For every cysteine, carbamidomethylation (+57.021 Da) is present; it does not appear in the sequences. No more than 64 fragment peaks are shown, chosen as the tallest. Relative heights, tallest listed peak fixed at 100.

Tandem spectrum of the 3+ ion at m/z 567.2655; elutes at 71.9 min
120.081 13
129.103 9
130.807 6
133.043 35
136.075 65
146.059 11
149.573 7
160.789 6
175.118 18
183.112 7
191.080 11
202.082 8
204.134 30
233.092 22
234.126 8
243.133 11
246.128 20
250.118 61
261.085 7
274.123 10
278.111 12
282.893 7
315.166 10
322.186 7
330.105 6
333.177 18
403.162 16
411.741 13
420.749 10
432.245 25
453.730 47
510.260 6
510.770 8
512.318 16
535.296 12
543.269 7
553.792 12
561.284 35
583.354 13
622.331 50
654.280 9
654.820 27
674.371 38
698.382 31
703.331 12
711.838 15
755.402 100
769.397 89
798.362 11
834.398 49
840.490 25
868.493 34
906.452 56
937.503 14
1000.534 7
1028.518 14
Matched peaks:
* 175.118 = y1
* 322.186 = y2
* 535.296 = y4
* 622.331 = y5
* 769.397 = y6
* 906.452 = y7
* 453.730 = y7^2+
* 553.792 = y9^2+
* 654.820 = y11^2+
* 711.838 = y12^2+
* 278.111 = b2
* 703.331 = y12-NH3^2+
* 261.085 = b2-NH3
* 250.118 = a2
* 202.082 = int(NS)
* 120.081 = immonium F
* 136.075 = immonium Y
Candidate peptides:
1. NYNSDSLHFSNVFR 99%
Modifications: none
Elemental formula: C75H106N22O24
Precursor mass error: -0.2 ppm
Share of listed intensity explained: 42%
Bond coverage: 9 of 13
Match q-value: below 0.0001
Protein's organism: Homo sapiens
Measured neutral mass: 1698.775 Da

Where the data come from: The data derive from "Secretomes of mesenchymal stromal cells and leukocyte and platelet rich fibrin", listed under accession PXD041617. Sample species: Homo sapiens. Conditioned media (48 h supplement-free culture or L-PRF), 3 kDa ultrafiltration, BCA assay, 10 µg protein trypsin digested; 0.5 µg peptides on Ultimate 3000 nano-LC with Orbitrap Exploris 480, label-free quantitation. Sample conditions: material: L-PRF conditioned medium; extract: conditioned medium, 3 kDa ultrafiltration. The protease here was trypsin. The fragmentation method was HCD.